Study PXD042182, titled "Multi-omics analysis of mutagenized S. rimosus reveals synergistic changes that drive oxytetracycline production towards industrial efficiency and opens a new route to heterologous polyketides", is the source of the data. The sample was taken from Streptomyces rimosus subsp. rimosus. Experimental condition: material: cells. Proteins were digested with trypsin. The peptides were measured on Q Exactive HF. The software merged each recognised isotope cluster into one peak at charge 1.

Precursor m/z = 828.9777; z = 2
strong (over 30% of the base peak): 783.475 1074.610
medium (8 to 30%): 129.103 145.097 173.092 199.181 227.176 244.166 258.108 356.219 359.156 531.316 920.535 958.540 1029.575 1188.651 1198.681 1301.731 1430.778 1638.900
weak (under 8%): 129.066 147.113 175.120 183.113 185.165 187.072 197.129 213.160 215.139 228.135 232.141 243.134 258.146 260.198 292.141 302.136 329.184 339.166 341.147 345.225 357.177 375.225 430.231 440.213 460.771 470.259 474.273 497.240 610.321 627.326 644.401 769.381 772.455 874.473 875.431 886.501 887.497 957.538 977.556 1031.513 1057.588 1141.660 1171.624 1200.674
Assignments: 175.120 = y1, 345.225 = y3, 474.273 = y4, 783.475 = y7, 920.535 = y8, 460.771 = y8 2+, 977.556 = y9, 1074.610 = y10, 1188.651 = y11, 1301.731 = y12, 1430.778 = y13, 227.176 = b2, 356.219 = b3, 874.473 = b8, 1057.588 = y10-NH3, 1171.624 = y11-NH3, 199.181 = a2, 185.165 = int. LV-CO, 187.072 = int. EG, 213.160 = int. LV, 215.139 = int. LE-CO, 228.135 = int. LN, 243.134 = int. LE, 292.141 = int. PGH, 339.166 = int. ELN-H2O, 357.177 = int. ELN, 470.259 = int. LELN
Plausible peptides:
#1 ILELNPGHPLVEGLR - very strong, 99%
Elemental formula: C75H125N21O21
Theoretical neutral mass: 1655.9359 Da
Error: +3.0 ppm
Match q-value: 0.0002
From protein: Chaperone protein HtpG (htpG, A0ABY3Z9B6)
Residues: 581-595
Taxon: Streptomyces rimosus